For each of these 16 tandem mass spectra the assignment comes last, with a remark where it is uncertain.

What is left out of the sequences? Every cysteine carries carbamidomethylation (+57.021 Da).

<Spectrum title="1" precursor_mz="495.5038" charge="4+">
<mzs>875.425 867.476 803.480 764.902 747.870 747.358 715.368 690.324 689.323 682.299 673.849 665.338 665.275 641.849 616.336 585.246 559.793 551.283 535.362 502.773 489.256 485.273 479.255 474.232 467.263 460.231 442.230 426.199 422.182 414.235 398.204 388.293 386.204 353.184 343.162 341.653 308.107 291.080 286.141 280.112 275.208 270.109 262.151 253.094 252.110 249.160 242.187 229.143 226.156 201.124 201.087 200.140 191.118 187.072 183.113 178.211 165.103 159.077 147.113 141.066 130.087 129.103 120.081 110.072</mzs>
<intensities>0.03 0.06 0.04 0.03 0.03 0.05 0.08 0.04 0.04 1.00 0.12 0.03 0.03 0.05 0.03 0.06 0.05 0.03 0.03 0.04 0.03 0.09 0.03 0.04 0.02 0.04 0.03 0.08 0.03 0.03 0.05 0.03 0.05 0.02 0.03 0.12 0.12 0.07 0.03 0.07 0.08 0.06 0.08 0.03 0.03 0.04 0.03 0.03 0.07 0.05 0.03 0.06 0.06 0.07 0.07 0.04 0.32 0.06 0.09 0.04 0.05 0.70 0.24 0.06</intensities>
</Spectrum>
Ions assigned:
ion	m/z
y1	147.113
y2	275.208
y3	388.293
y4	535.362
y7	867.476
y8 2+	502.773
y9 2+	559.793
y10 2+	616.336
y11 2+	673.849
b2	200.140
b4	386.204
b5	485.273
y1-H2O	129.103
y1-NH3	130.087
y7-CH4SO	803.480
y9-NH3 2+	551.283
y11-CH4SO 2+	641.849
y11-NH3 2+	665.338
b2-NH3	183.113
b3-H2O 2+	120.081
b5-H2O	467.263
p-CH4SO 4+	479.255
GEV internal	286.141
DLN internal	343.162
KGEV internal	414.235
imm H	110.072
What it could be: {"AKGEVM[Oxidation]DLNHGQM[Oxidation]FLKK via the M+1 peak": "confident, 99%"}
Calculated mass: 1976.9812 Da; Backbone bonds with an ion: 12 of 16

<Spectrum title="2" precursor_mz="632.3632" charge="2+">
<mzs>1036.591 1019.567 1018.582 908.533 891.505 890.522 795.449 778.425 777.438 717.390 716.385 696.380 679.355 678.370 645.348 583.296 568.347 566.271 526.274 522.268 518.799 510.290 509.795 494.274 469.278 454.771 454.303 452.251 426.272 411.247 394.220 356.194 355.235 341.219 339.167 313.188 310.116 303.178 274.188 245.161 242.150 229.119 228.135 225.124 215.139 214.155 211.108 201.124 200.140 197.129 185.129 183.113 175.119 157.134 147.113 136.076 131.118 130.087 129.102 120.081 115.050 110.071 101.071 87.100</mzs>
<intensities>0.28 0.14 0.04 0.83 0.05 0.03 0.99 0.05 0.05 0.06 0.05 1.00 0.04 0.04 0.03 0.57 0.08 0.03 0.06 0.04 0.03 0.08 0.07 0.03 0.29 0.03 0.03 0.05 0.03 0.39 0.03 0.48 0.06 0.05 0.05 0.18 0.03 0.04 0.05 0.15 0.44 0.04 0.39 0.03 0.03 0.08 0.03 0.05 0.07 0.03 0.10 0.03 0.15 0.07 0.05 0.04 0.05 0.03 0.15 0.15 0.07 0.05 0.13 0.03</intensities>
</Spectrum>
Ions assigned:
ion	m/z
y1	175.119
y2	274.188
y3	411.247
y4	526.274
y5	583.296
y6	696.380
y7	795.449
y8	908.533
y8 2+	454.771
y9	1036.591
y9 2+	518.799
y3-NH3	394.220
y5-NH3	566.271
y6-H2O	678.370
y6-NH3	679.355
y7-H2O	777.438
y7-NH3	778.425
y8-H2O	890.522
y8-NH3	891.505
y9-H2O	1018.582
y9-NH3	1019.567
y9-H2O 2+	509.795
y9-NH3 2+	510.290
LQ-CO internal	214.155
LQ internal	242.150
GDH internal	310.116
QLV internal	341.219
LQL internal	355.235
LQLV internal	454.303
imm Q	101.071
imm H	110.071
What it could be: {"[Acetyl]-ALQLVLGDHVR via the M+1 peak": "probable, 95%"}
Calculated mass: 1261.7143 Da; Backbone bonds with an ion: 9 of 10

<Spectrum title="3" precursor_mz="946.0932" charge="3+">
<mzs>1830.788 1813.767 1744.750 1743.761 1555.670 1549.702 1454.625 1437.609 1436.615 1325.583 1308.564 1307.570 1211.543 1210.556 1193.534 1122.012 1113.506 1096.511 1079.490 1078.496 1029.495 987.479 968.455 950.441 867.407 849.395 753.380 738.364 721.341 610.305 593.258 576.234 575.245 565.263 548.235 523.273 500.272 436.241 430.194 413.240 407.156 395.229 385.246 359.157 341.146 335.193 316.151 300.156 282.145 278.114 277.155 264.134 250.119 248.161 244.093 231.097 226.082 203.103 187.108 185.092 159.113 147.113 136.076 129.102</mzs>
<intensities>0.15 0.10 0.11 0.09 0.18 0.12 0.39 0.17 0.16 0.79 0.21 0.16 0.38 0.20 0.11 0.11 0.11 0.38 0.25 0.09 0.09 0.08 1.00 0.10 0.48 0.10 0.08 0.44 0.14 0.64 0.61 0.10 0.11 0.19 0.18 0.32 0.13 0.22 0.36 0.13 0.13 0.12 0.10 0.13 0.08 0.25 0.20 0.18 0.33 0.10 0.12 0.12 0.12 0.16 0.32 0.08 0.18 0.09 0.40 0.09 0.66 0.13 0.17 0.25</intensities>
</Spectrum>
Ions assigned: none made
What it could be: not identified

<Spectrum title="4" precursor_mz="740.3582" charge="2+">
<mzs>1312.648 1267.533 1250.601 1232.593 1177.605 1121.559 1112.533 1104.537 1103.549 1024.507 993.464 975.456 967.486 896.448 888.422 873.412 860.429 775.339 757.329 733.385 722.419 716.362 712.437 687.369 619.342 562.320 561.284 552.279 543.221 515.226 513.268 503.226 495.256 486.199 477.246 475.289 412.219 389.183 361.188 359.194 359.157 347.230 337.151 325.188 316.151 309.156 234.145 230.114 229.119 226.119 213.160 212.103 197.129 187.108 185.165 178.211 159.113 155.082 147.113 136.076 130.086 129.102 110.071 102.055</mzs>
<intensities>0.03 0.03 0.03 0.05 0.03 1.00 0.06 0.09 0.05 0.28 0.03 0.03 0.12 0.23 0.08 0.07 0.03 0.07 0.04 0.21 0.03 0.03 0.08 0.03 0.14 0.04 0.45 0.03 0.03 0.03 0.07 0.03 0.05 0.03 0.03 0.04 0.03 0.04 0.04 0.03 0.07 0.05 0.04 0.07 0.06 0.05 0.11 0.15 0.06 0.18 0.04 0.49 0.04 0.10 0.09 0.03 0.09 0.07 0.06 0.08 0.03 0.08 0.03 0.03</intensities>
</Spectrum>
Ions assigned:
ion	m/z
y1	147.113
y2	234.145
y3	347.230
y4	475.289
y5	562.320
y6	619.342
y7	733.385
y8	896.448
y9	967.486
y10	1024.507
y11	1121.559
y11 2+	561.284
y12	1250.601
b2	229.119
y1-H2O	129.102
y1-NH3	130.086
y7-NH3	716.362
y11-H2O	1103.549
y11-NH3	1104.537
y11-H2O 2+	552.279
y12-H2O	1232.593
a1	102.055
PG internal	155.082
PGA internal	226.119
PGAY internal	389.183
PGAYN internal	503.226
imm Y	136.076
What it could be: {"[Acetyl]-SVEPGAYNGSQLSK via the M+1 peak": "confident, 99%"}
Calculated mass: 1477.7049 Da; Backbone bonds with an ion: 12 of 13

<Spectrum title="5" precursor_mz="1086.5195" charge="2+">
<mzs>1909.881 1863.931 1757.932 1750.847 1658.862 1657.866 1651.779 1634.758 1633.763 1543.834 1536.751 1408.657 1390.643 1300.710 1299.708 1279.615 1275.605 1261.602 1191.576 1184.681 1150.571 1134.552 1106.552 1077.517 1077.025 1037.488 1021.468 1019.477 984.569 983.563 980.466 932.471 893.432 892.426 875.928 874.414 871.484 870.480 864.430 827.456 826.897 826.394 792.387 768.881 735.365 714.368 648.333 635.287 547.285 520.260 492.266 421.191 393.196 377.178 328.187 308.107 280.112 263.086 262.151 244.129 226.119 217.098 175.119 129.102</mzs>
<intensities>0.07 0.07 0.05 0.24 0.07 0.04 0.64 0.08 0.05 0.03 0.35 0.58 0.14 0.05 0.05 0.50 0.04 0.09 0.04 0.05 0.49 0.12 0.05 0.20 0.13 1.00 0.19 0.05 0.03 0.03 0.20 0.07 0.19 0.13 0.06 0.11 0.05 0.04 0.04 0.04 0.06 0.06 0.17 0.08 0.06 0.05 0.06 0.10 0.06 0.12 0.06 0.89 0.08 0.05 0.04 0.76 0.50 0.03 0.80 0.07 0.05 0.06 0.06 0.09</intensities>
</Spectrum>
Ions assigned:
ion	m/z
y1	175.119
y2	262.151
y3	377.178
y5	547.285
y6	648.333
y7	735.365
y8	792.387
y9	893.432
y10	980.466
y11	1037.488
y12	1150.571
y13	1279.615
y14	1408.657
y15	1536.751
y15 2+	768.881
y16	1651.779
y16 2+	826.394
y17	1750.847
y17 2+	875.928
y18	1863.931
y18 2+	932.471
b2	308.107
b3	421.191
b4	520.260
b5	635.287
b7	892.426
b8	1021.468
b9	1134.552
b10	1191.576
b18	1909.881
y11-H2O	1019.477
y14-H2O	1390.643
y16-H2O	1633.763
y16-NH3	1634.758
b7-H2O	874.414
a2	280.112
a3	393.196
a4	492.266
a7	864.430
a9	1106.552
p-NH3 2+	1077.517
DK internal	244.129
LVD internal	328.187
y16 2+ iso1	826.897
What it could be: {"CFLVDKEEIGSTGSTGLDSR via the M+1 peak": "confident, 99%"}
Calculated mass: 2170.0212 Da; Backbone bonds with an ion: 17 of 19

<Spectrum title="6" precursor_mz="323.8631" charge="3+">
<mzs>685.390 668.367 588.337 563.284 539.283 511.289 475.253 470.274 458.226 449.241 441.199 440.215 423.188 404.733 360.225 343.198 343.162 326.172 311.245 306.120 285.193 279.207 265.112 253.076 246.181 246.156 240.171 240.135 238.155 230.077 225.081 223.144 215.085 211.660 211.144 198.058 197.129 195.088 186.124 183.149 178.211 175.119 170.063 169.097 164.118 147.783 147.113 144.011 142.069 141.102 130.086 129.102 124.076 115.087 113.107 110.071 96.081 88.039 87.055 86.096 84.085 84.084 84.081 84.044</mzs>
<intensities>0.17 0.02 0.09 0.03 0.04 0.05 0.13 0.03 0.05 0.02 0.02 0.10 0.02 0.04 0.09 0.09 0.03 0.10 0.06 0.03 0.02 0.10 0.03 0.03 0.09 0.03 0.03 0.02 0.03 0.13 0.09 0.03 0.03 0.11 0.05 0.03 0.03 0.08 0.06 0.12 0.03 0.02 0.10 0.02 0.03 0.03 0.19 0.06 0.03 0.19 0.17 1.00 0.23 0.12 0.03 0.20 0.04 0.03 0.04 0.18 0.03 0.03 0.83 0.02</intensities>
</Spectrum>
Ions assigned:
ion	m/z
y1	147.113
y2	246.181
y3	360.225
y4	475.253
y5	588.337
y6	685.390
y6 2+	343.198
y1-H2O	129.102
y1-NH3	130.086
y4-NH3	458.226
y6-NH3	668.367
PLD internal	326.172
LDN internal	343.162
PLDN internal	440.215
PLDNV internal	539.283
imm K-NH3	84.081
imm L/I	86.096
imm N	87.055
imm D	88.039
What it could be: {"[Acetyl]-IKPLDNVK via the M+1 peak": "probable, 90%"}
Calculated mass: 967.5702 Da; Backbone bonds with an ion: 6 of 7

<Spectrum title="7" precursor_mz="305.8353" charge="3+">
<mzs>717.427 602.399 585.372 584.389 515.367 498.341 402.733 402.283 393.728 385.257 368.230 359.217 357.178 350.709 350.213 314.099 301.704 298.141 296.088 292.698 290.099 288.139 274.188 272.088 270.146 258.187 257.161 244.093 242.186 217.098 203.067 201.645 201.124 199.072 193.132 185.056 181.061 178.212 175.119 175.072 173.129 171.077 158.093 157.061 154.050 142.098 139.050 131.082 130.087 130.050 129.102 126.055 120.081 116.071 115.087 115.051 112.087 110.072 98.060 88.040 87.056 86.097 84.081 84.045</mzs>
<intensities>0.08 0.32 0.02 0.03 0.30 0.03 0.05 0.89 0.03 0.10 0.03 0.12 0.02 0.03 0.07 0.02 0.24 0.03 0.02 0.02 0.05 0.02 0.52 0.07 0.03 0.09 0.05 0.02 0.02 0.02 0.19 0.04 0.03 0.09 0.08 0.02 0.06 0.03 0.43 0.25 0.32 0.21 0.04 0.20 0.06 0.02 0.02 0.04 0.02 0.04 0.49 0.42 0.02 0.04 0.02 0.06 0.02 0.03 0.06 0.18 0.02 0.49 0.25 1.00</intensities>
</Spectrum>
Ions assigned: none made
What it could be: none found

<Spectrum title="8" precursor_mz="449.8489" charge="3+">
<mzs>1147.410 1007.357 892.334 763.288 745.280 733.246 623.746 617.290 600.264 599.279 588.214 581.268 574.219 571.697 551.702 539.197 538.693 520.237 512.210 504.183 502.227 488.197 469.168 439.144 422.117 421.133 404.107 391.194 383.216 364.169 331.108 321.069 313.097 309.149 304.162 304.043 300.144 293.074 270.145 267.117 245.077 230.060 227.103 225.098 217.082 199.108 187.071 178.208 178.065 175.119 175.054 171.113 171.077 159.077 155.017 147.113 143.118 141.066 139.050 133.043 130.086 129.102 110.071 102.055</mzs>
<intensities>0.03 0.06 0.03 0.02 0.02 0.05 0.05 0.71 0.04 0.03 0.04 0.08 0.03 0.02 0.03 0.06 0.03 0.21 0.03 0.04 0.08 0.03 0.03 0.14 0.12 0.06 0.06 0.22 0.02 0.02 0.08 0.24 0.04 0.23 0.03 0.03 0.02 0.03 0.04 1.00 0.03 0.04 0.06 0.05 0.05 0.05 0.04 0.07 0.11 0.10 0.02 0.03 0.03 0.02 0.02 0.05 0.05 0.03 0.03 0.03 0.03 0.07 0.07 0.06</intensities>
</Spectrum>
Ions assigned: none made
What it could be: none found

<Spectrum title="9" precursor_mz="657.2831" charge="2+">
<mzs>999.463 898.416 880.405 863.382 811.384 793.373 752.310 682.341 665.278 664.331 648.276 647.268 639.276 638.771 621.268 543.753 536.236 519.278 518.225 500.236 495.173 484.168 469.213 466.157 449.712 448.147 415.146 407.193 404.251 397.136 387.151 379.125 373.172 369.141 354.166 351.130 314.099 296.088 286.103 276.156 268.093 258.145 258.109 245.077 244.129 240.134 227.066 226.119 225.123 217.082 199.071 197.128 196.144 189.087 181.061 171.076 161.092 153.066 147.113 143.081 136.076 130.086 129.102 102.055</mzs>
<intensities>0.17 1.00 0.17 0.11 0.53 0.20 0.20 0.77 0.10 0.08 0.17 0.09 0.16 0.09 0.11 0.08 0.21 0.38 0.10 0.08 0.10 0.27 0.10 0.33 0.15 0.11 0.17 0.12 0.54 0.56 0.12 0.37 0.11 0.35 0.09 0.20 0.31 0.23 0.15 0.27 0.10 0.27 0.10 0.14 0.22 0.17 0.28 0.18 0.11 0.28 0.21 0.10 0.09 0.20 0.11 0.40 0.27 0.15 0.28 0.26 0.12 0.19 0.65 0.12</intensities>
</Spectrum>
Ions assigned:
ion	m/z
y1	147.113
y2	276.156
y3	404.251
y4	519.278
y5	682.341
y6	811.384
y7	898.416
y7 2+	449.712
y8	999.463
y8 2+	500.236
y9 2+	543.753
b2	227.066
b3	314.099
b4	415.146
y1-H2O	129.102
y1-NH3	130.086
y2-H2O	258.145
y5-H2O	664.331
y6-H2O	793.373
y7-H2O	880.405
b3-H2O	296.088
b4-H2O	397.136
b5-H2O	484.168
a2	199.071
a3	286.103
a4	387.151
ST-CO internal	161.092
ST-H2O internal	171.076
ST internal	189.087
SE internal	217.082
DK internal	244.129
DKE internal	373.172
YDK internal	407.193
SEYD internal	495.173
EYDK internal	536.236
imm E	102.055
imm Y	136.076
What it could be: {"[Glu->pyro-Glu]-EDSTSEYDKEK via the M+1 peak": "confident, 99%"}
Calculated mass: 1311.5467 Da; Backbone bonds with an ion: 9 of 10

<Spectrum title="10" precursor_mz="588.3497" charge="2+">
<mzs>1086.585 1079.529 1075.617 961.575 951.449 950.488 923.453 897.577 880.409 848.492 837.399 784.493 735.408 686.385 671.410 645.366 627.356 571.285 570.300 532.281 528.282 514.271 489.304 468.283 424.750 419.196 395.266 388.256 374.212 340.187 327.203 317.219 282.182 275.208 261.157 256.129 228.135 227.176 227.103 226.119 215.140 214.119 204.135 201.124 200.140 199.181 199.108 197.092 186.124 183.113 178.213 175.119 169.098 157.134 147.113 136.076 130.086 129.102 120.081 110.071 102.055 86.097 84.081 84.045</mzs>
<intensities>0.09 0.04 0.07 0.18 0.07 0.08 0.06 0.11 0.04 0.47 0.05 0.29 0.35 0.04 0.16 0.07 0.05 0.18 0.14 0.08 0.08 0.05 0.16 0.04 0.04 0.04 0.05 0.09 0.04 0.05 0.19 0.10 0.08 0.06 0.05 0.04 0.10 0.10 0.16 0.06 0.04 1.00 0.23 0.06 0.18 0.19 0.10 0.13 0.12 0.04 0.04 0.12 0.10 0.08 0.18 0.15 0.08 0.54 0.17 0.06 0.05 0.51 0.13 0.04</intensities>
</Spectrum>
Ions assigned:
ion	m/z
y1	147.113
y2	204.135
y3	317.219
y4	388.256
y5	489.304
y7	735.408
y8	848.492
y8 2+	424.750
y9	961.575
y10	1075.617
b2	214.119
b3	327.203
b6	686.385
y1-H2O	129.102
y1-NH3	130.086
y7-CH4SO	671.410
y8-CH4SO	784.493
y9-CH4SO	897.577
b2-NH3	197.092
b5-NH3	570.300
a2	186.124
VT-H2O internal	183.113
IL-CO internal	199.181
NI-CO internal	200.140
VT internal	201.124
IL internal	227.176
NI internal	228.135
ILM[Oxidation] internal	374.212
M[Oxidation]VTA internal	419.196
imm K-NH3	84.081
imm L/I	86.097
What it could be: {"VNILM[Oxidation]VTAIGK via the M+1 peak": "confident, 99%"}
Calculated mass: 1173.6791 Da; Backbone bonds with an ion: 9 of 10

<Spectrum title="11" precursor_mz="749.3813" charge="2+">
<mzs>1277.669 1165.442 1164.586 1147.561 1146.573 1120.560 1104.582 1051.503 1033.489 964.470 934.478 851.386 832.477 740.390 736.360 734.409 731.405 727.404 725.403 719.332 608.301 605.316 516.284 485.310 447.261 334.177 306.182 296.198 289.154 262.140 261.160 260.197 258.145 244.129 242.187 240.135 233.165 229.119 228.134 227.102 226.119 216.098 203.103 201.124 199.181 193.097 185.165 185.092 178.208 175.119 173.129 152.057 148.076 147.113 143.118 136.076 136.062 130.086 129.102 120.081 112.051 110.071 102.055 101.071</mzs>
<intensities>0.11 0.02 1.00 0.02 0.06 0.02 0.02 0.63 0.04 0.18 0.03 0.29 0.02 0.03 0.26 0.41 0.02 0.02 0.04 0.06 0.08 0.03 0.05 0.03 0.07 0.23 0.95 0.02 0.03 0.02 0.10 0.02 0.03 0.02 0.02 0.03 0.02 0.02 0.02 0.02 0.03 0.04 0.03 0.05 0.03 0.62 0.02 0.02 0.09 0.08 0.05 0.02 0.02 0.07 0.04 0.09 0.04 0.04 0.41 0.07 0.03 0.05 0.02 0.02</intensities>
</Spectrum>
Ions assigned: none made
What it could be: none found

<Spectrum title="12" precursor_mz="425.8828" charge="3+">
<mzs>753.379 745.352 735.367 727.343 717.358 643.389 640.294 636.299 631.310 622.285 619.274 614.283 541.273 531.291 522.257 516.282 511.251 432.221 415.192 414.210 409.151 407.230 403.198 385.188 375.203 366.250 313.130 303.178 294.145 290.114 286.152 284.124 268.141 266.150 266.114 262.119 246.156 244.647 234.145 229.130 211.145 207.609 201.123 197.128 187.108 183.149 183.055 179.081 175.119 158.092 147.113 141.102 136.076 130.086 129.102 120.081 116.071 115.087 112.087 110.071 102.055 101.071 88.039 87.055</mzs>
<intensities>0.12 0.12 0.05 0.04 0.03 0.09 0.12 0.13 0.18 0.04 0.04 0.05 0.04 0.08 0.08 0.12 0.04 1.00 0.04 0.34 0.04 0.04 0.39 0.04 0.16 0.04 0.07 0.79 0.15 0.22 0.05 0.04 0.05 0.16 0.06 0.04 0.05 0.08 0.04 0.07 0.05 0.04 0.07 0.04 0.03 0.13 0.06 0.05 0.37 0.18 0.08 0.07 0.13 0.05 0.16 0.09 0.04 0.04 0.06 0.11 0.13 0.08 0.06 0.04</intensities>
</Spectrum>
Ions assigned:
ion	m/z
y1	175.119
y4	531.291
y4 2+	266.150
b3	403.198
b4	516.282
b5	631.310
b6	745.352
y1-NH3	158.092
y2-H2O	286.152
b3-H2O	385.188
b5-NH3	614.283
b6-H2O	727.343
a3	375.203
a6	717.358
imm N	87.055
imm D	88.039
imm E	102.055
imm R-NH3	112.087
imm F	120.081
What it could be: {"[Acetyl]-VNFLDNLNER": "confident, 99%"}
Calculated mass: 1274.6255 Da; Backbone bonds with an ion: 5 of 9

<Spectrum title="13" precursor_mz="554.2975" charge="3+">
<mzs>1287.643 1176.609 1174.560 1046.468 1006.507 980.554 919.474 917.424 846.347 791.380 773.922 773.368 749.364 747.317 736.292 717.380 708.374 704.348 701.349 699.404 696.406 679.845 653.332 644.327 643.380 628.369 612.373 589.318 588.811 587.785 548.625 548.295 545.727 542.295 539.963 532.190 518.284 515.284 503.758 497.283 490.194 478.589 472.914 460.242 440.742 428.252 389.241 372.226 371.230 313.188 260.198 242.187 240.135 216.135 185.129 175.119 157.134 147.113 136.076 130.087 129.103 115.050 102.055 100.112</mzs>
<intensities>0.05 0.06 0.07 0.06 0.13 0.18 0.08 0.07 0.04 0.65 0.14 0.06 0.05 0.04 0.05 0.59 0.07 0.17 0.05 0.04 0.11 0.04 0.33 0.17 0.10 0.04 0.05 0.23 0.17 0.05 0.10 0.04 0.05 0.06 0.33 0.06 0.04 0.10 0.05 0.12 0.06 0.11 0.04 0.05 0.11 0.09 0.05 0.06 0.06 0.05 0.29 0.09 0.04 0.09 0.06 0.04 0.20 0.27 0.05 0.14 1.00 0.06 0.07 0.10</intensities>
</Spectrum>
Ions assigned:
ion	m/z
y1	147.113
y2	260.198
y3	389.241
y4	518.284
y5	589.318
y6	704.348
y7	791.380
y8	919.474
y8 2+	460.242
y9	1006.507
y9 2+	503.758
y11	1176.609
y11 2+	588.811
y12 2+	653.332
y13 2+	717.380
y13 3+	478.589
y14 2+	773.922
y1-H2O	129.103
y1-NH3	130.087
y2-H2O	242.187
y3-H2O	371.230
y7-H2O	773.368
y12-H2O	1287.643
y12-H2O 2+	644.327
y13-H2O 2+	708.374
p-NH3 3+	548.295
SK internal	216.135
IKEG internal	428.252
imm E	102.055
p-NH3 3+ iso1	548.625
What it could be: {"[Acetyl]-AIKEGLSKSDAEELK via the M+1 peak": "confident, 99%"}
Calculated mass: 1658.8727 Da; Backbone bonds with an ion: 13 of 14

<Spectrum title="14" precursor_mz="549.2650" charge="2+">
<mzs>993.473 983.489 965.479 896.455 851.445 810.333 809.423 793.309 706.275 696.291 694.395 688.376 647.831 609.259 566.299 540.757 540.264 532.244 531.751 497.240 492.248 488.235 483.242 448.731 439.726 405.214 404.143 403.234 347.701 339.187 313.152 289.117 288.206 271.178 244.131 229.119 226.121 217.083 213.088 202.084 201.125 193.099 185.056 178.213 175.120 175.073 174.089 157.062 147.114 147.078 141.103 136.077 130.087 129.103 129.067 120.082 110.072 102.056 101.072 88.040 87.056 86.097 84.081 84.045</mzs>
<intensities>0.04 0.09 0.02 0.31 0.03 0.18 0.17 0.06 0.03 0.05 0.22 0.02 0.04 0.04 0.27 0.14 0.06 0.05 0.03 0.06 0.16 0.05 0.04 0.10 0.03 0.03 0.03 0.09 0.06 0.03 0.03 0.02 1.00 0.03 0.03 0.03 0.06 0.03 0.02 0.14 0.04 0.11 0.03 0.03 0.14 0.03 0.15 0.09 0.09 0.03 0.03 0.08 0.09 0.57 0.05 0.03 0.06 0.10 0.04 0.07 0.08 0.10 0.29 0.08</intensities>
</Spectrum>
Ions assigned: none made
What it could be: no peptide assigned

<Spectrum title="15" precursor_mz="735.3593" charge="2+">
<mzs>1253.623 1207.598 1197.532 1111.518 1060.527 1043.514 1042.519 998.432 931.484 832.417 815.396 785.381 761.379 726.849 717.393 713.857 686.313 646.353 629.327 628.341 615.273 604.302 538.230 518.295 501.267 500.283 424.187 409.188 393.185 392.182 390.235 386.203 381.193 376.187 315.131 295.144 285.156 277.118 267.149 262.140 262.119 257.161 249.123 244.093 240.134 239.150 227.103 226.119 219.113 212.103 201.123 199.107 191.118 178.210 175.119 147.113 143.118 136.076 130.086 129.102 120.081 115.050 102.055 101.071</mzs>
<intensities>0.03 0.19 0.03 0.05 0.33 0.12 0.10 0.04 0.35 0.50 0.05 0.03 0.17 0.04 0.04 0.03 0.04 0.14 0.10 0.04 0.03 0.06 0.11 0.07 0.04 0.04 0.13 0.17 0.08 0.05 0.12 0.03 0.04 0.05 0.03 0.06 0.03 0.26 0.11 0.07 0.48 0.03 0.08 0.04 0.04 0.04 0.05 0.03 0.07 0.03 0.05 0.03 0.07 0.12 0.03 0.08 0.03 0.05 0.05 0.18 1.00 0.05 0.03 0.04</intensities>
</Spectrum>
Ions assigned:
ion	m/z
y1	147.113
y2	262.140
y3	390.235
y4	518.295
y5	646.353
y6	761.379
y6 2+	381.193
y7	832.417
y8	931.484
y9	1060.527
y10	1207.598
y10 2+	604.302
y1-H2O	129.102
y1-NH3	130.086
y4-H2O	500.283
y4-NH3	501.267
y5-H2O	628.341
y5-NH3	629.327
y7-NH3	815.396
y9-H2O	1042.519
DQ internal	244.093
FE-CO internal	249.123
QK internal	257.161
FF-CO internal	267.149
FE internal	277.118
FF internal	295.144
ADQ internal	315.131
FEV internal	376.187
FFE internal	424.187
imm Q	101.071
imm E	102.055
imm F	120.081
y9-H2O iso1	1043.514
What it could be: {"[Acetyl]-AFFEVADQQKDK via the M+2 peak": "probable, 90%"}
Calculated mass: 1466.7042 Da; Backbone bonds with an ion: 10 of 11

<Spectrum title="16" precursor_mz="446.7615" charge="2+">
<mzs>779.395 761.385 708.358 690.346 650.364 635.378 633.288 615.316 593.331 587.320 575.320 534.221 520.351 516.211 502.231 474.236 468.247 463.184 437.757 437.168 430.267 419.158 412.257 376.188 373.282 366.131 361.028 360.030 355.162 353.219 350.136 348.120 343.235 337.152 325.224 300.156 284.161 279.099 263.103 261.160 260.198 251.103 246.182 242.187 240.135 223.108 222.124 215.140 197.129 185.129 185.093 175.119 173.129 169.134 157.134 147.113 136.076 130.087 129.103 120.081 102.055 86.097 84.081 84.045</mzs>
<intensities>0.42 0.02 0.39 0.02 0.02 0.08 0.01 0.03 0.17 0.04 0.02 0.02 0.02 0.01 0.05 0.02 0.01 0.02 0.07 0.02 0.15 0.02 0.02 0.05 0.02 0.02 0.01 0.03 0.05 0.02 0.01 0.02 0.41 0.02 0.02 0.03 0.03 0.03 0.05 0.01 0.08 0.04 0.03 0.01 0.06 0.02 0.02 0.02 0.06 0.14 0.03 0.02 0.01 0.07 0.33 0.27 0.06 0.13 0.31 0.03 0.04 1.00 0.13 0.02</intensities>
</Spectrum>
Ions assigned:
ion	m/z
y1	147.113
y2	260.198
y3	373.282
y4	520.351
y5	635.378
y1-H2O	129.103
y1-NH3	130.087
y2-H2O	242.187
b2-H2O	240.135
b3-H2O	355.162
b4-H2O	502.231
b5-H2O	615.316
p-H2O 2+	437.757
N[Deamidated]FL internal	376.188
imm E-H2O	84.045
imm K-NH3	84.081
imm L/I	86.097
imm E	102.055
imm F	120.081
What it could be: {"KEN[Deamidated]FLIK": "probable, 95%", "EKN[Deamidated]FLIK": "unlikely, 5%"}
The peaks leave doubt about the order of one residue pair.
Calculated mass: 891.5066 Da; Backbone bonds with an ion: 5 of 6

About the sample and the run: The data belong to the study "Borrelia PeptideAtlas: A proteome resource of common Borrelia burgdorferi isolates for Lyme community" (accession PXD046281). The sample was obtained from Borreliella burgdorferi. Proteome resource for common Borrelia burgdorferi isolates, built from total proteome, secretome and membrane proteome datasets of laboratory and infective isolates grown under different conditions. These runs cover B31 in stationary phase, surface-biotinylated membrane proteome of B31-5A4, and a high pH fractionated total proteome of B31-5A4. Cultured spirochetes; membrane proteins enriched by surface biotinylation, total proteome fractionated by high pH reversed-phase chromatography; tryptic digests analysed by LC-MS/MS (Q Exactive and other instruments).